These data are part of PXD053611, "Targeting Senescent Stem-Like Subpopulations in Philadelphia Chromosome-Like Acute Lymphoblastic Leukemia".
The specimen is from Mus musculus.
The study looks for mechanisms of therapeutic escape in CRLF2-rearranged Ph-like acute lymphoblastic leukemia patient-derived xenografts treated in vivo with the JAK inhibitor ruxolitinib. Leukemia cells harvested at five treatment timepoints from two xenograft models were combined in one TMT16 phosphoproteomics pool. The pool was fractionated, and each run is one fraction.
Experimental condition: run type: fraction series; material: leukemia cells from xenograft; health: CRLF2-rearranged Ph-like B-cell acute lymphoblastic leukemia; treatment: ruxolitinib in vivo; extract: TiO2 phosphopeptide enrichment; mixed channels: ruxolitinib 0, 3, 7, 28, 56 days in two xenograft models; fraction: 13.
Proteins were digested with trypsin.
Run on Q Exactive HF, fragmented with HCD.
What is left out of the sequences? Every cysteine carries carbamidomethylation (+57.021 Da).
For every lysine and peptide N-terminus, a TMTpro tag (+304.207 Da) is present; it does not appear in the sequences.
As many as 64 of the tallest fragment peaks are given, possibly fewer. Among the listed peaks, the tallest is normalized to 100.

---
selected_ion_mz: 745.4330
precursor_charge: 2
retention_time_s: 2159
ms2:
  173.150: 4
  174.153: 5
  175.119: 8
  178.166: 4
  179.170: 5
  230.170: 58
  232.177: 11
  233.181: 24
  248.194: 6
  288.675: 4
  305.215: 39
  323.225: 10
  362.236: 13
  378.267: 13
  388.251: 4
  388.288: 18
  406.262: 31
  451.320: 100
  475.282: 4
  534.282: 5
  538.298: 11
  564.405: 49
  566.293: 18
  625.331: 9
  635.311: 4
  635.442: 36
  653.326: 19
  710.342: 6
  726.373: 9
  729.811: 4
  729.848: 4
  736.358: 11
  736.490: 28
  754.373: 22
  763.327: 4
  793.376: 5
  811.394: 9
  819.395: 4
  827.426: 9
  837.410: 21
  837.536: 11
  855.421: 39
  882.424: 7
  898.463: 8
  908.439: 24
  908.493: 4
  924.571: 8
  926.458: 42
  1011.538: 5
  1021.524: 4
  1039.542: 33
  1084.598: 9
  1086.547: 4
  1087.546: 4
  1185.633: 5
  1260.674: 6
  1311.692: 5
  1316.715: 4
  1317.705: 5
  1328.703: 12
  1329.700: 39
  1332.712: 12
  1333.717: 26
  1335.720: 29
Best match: TCSTTALK - very strong
PTMs: only the fixed ones; Calculated mass: 1488.8467 Da; Backbone bonds with an ion: 7 of 7; Taxon: Mus musculus; Measured neutral mass: 1488.851 Da
Peak labels: y1 (451.32) | y2 (564.41) | y3 (635.44) | y4 (736.49) | y5 (837.54) | y6 (924.57) | y7 (1084.60) | b1 (406.26) | b2 (566.29) | b3 (653.33) | b4 (754.37) | b5 (855.42) | b6 (926.46) | b7 (1039.54) | b3-H2O (635.31) | b4-H2O (736.36) | b5-H2O (837.41) | b7-H2O (1021.52) | a1 (378.27) | a2 (538.30) | a3 (625.33) | a5 (827.43) | a6 (898.46) | intact tag (305.22)